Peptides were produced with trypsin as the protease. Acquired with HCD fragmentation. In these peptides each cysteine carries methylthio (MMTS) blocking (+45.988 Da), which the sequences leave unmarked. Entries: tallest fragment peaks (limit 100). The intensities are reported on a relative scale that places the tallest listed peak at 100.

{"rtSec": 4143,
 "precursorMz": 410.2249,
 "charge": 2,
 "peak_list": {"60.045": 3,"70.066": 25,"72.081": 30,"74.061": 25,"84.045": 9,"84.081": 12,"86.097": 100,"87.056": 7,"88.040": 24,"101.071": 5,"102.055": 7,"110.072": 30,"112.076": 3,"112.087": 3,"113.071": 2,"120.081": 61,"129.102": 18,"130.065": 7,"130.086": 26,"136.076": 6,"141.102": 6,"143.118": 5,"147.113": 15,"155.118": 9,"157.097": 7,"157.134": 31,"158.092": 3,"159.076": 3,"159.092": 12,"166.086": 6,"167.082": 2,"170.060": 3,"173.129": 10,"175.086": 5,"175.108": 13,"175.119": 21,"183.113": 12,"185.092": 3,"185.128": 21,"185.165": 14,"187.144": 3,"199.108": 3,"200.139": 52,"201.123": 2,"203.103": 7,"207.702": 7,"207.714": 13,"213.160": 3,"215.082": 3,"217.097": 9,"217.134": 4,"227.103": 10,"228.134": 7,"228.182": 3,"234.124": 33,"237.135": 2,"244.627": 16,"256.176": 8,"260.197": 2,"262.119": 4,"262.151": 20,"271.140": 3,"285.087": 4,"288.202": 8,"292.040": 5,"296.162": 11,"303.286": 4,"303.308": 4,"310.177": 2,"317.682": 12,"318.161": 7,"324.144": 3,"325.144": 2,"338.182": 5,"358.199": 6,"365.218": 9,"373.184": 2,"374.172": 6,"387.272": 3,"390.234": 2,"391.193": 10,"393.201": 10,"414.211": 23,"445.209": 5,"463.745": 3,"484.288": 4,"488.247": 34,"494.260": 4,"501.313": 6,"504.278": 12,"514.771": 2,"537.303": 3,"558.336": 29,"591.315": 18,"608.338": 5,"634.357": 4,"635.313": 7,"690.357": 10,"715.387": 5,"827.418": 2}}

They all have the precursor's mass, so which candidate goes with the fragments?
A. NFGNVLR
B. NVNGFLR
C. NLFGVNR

A, namely NFGNVLR. Number of matched b and y ions: 6 for A, 2 for B and 2 for C.

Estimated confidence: high, 85%
Peaks accounted for: 72.081 (immonium V), 86.097 (immonium L/I), 87.056 (a1), 112.087 (immonium R-NH3), 120.081 (immonium F), 158.092 (y1-NH3), 175.119 (y1), 234.124 (a2), 262.119 (b2), 271.140 (int. GNV), 288.202 (y2), 387.272 (y3), 484.288 (y4-NH3), 501.313 (y4), 558.336 (y5)